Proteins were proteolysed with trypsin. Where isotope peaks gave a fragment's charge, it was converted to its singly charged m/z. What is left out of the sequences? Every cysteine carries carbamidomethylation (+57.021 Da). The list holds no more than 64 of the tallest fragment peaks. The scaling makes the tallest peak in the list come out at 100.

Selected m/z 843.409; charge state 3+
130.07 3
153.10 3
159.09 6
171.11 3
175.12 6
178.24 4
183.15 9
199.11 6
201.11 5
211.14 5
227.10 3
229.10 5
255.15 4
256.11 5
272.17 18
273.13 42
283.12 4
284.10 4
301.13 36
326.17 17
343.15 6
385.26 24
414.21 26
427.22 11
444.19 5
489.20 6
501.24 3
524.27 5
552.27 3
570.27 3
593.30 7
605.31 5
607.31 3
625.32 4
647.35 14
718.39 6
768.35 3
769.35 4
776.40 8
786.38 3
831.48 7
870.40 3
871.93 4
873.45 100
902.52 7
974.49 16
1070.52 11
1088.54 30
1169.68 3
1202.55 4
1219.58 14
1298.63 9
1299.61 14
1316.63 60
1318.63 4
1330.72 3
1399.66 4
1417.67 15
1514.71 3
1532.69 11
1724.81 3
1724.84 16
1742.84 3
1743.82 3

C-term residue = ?
Arginine [R].

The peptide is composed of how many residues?
It has 22 residues.

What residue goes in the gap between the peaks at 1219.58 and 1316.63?
The spacing comes out at 97.05. That corresponds to proline (P), residue mass 97.05.

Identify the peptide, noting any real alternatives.
NWISSPTPLDTPMNTPEFDIPR (prob. 99%)

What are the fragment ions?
[(873.45, "y7"), (1316.63, "y11"), (273.13, "a2"), (301.13, "b2"), (1088.54, "y9"), (414.21, "b3"), (385.26, "y3"), (272.17, "y2"), (326.17, "internal PLD"), (974.49, "y8"), (1724.84, "y15-H2O"), (1417.67, "y12"), (1299.61, "y11-NH3"), (647.35, "y5"), (1219.58, "y10"), (1070.52, "y9-H2O"), (427.22, "internal TPLD"), (1532.69, "y13"), (183.15, "internal PL-CO"), (776.40, "y6"), (489.20, "internal PEFD"), (175.12, "y1"), (199.11, "internal PT"), (343.15, "internal PMN"), (159.09, "imm W"), (201.11, "internal PM-CO"), (229.10, "internal PM"), (211.14, "internal PL"), (444.19, "internal TPMN"), (524.27, "internal PTPLD"), (1399.66, "y12-H2O"), (283.12, "b2-H2O"), (255.15, "y2-NH3"), (284.10, "b2-NH3"), (625.32, "internal PTPLDT"), (871.93, "y15²⁺"), (769.35, "b7-NH3"), (1202.55, "y10-NH3"), (501.24, "b4"), (1742.84, "y15"), (786.38, "b7"), (227.10, "internal PE"), (1514.71, "y13-H2O"), (171.11, "internal PT-CO"), (570.27, "b5-H2O")]

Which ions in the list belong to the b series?
b2, b3, b4 and b7.

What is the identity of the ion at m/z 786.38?
The annotation at m/z 786.38 is b7, which stands for the first 7 residues (NWISSPT), charge 1+.

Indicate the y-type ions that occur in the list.
y1, y2, y3, y5, y6, y7, y8, y9, y10, y11, y12, y13 and y15.